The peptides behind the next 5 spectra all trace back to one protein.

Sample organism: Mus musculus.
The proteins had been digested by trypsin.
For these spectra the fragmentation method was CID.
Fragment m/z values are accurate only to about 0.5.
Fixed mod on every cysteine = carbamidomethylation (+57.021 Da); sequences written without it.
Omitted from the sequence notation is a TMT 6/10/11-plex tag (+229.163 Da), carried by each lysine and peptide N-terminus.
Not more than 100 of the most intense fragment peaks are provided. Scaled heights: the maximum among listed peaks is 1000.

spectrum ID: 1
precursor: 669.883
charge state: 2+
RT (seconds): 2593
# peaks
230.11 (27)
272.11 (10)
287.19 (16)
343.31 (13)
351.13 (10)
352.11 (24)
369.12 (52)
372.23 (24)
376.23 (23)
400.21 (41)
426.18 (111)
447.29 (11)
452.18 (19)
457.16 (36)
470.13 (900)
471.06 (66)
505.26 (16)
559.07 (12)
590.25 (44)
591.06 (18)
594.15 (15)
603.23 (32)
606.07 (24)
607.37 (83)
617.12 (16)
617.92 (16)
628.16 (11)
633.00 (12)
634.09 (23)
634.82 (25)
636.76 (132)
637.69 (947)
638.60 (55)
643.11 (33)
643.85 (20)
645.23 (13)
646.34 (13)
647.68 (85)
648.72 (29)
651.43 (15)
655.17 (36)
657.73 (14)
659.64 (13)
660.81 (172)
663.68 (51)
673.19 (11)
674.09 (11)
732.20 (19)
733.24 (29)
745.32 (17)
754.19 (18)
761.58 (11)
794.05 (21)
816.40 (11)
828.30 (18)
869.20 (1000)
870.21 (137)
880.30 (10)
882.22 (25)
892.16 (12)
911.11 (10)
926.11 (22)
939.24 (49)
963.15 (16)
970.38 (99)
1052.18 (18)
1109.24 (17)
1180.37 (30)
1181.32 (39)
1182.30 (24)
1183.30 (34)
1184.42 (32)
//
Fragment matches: 369.12 (y3), 470.13 (y4), 882.22 (y8), 939.24 (y9), 400.21 (b2), 457.16 (b3), 869.20 (b7), 970.38 (b8), 352.11 (y3-17), 372.23 (a2), 660.81 (precursor-18^2), 471.06 (y4 isotope), 870.21 (b7 isotope)
Interpretation: GLGPSIDTPPR (99%)

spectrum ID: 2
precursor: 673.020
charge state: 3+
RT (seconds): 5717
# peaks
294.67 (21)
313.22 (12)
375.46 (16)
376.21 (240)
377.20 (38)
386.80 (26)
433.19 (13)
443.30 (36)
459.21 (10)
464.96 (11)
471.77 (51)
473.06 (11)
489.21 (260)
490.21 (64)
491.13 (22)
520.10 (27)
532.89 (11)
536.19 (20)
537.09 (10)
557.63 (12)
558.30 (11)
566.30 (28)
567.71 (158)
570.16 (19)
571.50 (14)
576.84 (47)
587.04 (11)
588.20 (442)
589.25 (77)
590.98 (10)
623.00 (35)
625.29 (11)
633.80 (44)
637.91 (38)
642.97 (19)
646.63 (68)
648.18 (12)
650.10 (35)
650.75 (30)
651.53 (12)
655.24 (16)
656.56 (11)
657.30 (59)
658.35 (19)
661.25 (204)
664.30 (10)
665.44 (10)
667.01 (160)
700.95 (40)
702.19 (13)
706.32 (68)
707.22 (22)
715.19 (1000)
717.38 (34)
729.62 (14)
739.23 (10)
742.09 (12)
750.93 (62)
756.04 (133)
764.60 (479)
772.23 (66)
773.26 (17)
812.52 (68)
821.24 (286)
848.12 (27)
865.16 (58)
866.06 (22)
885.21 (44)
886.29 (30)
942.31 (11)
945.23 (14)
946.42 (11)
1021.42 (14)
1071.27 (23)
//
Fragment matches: 588.20 (y3), 294.67 (y3^2), 865.16 (y5), 520.10 (b9^2), 576.84 (b10^2), 633.80 (b11^2), 715.19 (b12^2), 821.24 (b14^2), 567.71 (b10-18^2), 376.21 (y1 or y4^2), 667.01 (precursor-18^3), 589.25 (y3 isotope), 866.06 (y5 isotope)
Interpretation: MATFGSAGSINYPDK (99%)

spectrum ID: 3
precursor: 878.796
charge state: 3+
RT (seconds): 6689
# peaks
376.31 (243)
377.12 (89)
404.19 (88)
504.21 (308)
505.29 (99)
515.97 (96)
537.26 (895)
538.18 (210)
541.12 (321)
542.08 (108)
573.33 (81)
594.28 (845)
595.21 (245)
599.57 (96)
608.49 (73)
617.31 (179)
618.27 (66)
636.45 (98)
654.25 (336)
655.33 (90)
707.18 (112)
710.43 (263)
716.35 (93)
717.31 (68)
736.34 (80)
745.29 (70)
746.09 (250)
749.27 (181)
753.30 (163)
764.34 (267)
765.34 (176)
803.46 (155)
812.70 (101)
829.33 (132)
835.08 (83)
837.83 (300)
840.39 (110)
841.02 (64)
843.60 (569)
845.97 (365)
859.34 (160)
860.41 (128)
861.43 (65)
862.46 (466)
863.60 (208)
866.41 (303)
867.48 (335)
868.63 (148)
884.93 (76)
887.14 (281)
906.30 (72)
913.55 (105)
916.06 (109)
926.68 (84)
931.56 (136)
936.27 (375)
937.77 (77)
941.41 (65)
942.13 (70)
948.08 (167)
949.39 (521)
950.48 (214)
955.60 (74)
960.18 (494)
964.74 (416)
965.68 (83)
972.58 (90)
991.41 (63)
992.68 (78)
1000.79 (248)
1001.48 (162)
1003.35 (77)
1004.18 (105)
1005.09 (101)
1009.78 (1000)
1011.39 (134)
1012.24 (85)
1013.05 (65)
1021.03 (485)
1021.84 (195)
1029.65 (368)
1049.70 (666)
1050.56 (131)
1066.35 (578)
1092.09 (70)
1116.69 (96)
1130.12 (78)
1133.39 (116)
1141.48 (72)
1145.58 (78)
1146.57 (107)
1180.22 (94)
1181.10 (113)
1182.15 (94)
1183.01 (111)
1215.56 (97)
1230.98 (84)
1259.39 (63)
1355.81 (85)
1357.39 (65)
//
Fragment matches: 404.19 (y3), 541.12 (y4), 654.25 (y5), 753.30 (y6), 866.41 (y7), 1029.65 (y8), 1215.56 (y9), 608.49 (y9^2), 745.29 (y11^2), 843.60 (y13^2), 887.14 (y14^2), 749.27 (b4), 862.46 (b5), 949.39 (b6), 1259.39 (b9), 710.43 (b10^2), 803.46 (b11^2), 884.93 (b12^2), 941.41 (b13^2), 1180.22 (b17^2), 1011.39 (y8-18), 542.08 (y4 isotope), 655.33 (y5 isotope), 863.60 (b5 isotope), 950.48 (b6 isotope), 1012.24 (y8-18 isotope)
Interpretation: DQYLLSPVNCWYLVLHQTR (99%)

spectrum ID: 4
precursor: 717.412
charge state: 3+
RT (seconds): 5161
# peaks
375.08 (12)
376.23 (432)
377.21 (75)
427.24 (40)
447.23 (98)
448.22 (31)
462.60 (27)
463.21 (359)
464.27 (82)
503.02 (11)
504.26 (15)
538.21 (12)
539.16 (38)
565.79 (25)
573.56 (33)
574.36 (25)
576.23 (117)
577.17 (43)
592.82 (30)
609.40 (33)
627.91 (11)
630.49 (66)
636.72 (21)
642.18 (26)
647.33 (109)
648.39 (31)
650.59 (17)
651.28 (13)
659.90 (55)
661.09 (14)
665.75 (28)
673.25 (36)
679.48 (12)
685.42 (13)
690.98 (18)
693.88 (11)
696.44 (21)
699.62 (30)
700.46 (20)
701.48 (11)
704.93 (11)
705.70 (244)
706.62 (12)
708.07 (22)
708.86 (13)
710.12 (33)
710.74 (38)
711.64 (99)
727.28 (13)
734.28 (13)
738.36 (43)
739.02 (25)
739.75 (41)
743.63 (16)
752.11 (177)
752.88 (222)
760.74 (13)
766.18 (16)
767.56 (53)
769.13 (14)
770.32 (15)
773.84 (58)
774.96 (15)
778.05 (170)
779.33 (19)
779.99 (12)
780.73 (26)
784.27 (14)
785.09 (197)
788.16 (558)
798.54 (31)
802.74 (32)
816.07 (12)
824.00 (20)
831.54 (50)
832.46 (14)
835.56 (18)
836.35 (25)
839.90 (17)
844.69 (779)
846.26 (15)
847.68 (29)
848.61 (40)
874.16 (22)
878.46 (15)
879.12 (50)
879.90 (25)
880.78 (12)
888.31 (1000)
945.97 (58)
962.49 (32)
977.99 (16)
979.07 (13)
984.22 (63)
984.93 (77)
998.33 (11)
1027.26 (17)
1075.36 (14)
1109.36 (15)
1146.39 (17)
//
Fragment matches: 376.23 (y1), 463.21 (y2), 576.23 (y3), 647.33 (y4), 962.49 (b6), 752.88 (b12^2), 788.16 (b13^2), 844.69 (b14^2), 888.31 (b15^2), 711.64 (precursor-18^3), 377.21 (y1 isotope), 464.27 (y2 isotope), 577.17 (y3 isotope), 648.39 (y4 isotope)
Interpretation: NDYLLNLAATNAAISK (99%)

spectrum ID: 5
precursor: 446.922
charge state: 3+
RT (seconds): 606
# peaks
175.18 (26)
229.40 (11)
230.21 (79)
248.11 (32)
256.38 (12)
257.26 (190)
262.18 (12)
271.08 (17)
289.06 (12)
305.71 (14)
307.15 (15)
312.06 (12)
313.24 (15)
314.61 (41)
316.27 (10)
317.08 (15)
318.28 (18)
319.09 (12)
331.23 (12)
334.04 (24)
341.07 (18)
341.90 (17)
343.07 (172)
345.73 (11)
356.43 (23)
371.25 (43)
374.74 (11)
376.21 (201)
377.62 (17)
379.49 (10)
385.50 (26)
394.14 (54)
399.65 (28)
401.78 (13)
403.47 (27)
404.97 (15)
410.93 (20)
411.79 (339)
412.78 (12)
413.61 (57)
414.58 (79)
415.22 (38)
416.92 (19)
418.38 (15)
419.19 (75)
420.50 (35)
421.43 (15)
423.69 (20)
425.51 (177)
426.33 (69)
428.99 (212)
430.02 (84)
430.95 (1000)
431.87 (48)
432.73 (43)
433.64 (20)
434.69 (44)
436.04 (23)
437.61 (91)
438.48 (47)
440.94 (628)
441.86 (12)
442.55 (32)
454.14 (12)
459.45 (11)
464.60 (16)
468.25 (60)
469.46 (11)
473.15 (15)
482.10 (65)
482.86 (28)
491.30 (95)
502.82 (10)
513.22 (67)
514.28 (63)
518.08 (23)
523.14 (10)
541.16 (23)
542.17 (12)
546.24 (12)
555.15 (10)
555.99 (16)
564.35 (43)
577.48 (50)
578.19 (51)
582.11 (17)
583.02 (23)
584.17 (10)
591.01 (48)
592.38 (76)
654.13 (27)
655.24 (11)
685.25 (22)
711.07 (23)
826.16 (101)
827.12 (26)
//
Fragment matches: 376.21 (y1), 257.26 (y2^2), 685.25 (y4), 343.07 (y4^2), 399.65 (y5^2), 541.16 (b3), 826.16 (b6), 440.94 (precursor-18^3), 827.12 (b6 isotope)
Interpretation: HSSLGDHK (95%)

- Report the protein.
  SLIT-ROBO Rho GTPase-activating protein 3 (Srgap3, Q812A2).

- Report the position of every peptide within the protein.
  DQYLLSPVNCWYLVLHQTR (89-107), NDYLLNLAATNAAISK (241-256), GLGPSIDTPPR (878-888), MATFGSAGSINYPDK (914-928), HSSLGDHK (946-953).

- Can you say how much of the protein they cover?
  69 of 1099 residues, which is 6%.